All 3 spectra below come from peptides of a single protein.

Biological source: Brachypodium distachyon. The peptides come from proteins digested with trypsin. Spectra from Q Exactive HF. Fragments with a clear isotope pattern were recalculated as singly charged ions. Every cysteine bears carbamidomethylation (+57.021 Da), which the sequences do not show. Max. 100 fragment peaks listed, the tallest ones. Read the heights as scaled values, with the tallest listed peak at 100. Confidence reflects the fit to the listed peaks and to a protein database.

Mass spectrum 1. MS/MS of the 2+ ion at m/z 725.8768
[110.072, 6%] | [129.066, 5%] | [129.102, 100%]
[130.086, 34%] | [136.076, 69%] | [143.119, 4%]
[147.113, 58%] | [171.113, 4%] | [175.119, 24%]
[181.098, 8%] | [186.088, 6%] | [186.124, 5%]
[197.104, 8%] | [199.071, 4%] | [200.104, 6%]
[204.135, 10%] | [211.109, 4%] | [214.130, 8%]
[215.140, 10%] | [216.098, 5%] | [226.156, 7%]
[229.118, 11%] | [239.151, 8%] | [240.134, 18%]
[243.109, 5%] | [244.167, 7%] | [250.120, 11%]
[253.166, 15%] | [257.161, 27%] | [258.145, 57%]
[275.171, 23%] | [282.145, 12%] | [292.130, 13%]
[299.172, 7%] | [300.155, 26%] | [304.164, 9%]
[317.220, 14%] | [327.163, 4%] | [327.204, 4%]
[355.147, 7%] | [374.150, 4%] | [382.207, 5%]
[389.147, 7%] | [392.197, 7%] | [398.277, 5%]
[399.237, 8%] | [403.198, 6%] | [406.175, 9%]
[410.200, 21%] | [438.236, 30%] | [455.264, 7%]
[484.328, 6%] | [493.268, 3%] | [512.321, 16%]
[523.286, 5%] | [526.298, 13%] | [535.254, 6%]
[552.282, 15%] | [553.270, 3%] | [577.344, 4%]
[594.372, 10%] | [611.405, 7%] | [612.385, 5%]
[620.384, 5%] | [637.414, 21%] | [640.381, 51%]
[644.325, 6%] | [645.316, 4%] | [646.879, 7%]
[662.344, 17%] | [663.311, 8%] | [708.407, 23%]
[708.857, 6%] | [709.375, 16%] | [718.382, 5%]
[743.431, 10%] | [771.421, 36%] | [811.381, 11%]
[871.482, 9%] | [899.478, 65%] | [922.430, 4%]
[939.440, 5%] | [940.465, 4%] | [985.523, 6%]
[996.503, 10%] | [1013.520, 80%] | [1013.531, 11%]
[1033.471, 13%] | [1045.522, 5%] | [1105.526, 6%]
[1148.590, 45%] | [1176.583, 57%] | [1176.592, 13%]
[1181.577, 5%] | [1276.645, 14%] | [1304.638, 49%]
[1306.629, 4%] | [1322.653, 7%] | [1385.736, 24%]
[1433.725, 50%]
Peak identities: 129.102 = y1-H2O, 130.086 = y1-NH3, 136.076 = imm. Y, 147.113 = y1, 243.109 = internal QN, 253.166 = b2-NH3, 257.161 = y2-H2O, 258.145 = y2-NH3, 275.171 = y2, 292.130 = internal YQ, 374.150 = internal MQN, 382.207 = b3-NH3, 399.237 = b3, 406.175 = internal QNY, 438.236 = y3, 484.328 = a4, 512.321 = b4, 535.254 = y4-NH3, 552.282 = y4, 612.385 = a5, 640.381 = b5, 663.311 = y5-NH3, 743.431 = a6, 771.421 = b6, 811.381 = y6, 871.482 = a7, 899.478 = b7, 939.440 = y7, 985.523 = a8, 996.503 = b8-NH3, 1013.520 = b8, 1148.590 = a9, 1176.583 = b9, 1181.577 = y9, 1276.645 = a10, 1304.638 = b10
Peptide matches:
1. LREIQMQNYQK [99%]

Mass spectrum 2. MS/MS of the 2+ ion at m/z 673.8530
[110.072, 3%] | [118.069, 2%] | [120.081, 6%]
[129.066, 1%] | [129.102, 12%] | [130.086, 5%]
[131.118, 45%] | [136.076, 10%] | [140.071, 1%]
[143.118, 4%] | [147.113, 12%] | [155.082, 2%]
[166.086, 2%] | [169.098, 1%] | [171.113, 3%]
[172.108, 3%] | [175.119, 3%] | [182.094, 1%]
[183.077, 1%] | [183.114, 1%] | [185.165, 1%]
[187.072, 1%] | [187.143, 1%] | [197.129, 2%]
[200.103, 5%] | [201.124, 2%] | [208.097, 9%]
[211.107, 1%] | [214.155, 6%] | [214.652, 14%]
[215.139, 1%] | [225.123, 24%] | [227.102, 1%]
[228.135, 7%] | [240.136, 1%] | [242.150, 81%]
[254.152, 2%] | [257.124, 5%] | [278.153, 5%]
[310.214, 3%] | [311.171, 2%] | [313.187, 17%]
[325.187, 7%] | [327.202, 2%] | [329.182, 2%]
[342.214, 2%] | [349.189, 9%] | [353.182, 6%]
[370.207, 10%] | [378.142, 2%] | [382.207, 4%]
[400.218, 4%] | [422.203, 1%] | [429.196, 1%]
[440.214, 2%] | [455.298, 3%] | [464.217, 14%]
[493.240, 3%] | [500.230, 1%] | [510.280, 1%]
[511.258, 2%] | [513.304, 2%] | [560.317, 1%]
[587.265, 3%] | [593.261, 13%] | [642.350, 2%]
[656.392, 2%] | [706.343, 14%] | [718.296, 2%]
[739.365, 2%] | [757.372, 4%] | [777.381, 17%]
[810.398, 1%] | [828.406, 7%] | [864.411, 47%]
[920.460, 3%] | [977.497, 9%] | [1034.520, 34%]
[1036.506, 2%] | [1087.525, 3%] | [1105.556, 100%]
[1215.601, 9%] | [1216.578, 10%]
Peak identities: 129.066 = internal AG, 129.102 = y1-H2O, 130.086 = y1-NH3, 143.118 = internal GL-CO, 147.113 = y1, 171.113 = internal GL, 172.108 = internal QA-CO, 183.114 = internal LS-H2O, 187.072 = internal DA, 200.103 = internal QA, 201.124 = internal LS, 214.155 = a2, 225.123 = b2-NH3, 242.150 = b2, 257.124 = internal QAG, 278.153 = y2, 313.187 = b3, 329.182 = internal AGLS, 342.214 = a4, 349.189 = y3, 353.182 = b4-NH3, 370.207 = b4, 429.196 = internal ALED, 464.217 = y4, 593.261 = y5, 706.343 = y6, 777.381 = y7, 864.411 = y8, 977.497 = y9, 1034.520 = y10, 1105.556 = y11, 1215.601 = y12-H2O, 1216.578 = y12-NH3
Peptide matches:
1. IQAGLSALEDAMK [99%]

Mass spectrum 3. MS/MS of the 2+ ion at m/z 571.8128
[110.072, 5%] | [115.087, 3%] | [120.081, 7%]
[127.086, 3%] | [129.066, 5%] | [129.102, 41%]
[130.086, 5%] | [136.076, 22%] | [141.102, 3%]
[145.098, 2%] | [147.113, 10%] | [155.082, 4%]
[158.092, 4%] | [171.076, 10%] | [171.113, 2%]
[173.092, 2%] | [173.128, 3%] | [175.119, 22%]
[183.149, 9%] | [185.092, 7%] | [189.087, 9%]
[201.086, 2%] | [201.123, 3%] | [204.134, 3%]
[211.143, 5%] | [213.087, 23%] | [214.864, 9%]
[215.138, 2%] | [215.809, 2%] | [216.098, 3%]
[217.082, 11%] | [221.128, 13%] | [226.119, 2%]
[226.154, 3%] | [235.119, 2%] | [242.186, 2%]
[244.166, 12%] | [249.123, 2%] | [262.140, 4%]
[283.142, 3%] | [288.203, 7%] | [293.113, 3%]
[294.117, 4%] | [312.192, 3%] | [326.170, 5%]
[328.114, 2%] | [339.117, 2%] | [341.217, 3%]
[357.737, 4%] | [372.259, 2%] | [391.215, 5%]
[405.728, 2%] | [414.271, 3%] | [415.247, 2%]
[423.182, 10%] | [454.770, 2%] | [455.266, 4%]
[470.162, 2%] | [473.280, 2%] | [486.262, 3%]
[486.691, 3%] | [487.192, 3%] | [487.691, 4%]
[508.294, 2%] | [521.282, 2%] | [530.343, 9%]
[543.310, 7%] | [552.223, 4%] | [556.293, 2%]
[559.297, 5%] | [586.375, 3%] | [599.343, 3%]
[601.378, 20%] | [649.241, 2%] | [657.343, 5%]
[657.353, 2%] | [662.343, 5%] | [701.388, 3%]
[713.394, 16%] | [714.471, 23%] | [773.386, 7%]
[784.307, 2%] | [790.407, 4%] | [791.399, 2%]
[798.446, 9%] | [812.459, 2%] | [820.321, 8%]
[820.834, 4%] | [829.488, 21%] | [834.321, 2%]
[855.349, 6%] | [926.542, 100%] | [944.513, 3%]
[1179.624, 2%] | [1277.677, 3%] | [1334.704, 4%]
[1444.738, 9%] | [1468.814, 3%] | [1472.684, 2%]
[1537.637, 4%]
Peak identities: 129.102 = y1-H2O, 130.086 = y1-NH3, 147.113 = y1, 189.087 = a2, 217.082 = b2, 326.170 = internal PDL, 328.114 = internal DPD, 357.737 = y6++, 415.247 = y7++, 454.770 = y8-H2O++, 455.266 = y8-NH3++, 521.282 = y9++, 530.343 = y4, 601.378 = y5, 714.471 = y6, 812.459 = y7-NH3, 829.488 = y7, 926.542 = y8
Peptide matches:
1. TDPDLANLRK [99%]

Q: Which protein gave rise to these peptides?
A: PDZ domain-containing protein (LOC100821847, I1H3B2).

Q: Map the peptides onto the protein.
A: LREIQMQNYQK (198-208), IQAGLSALEDAMK (269-281), TDPDLANLRK (292-301).

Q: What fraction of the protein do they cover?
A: Covered residues: 34/334 (10%).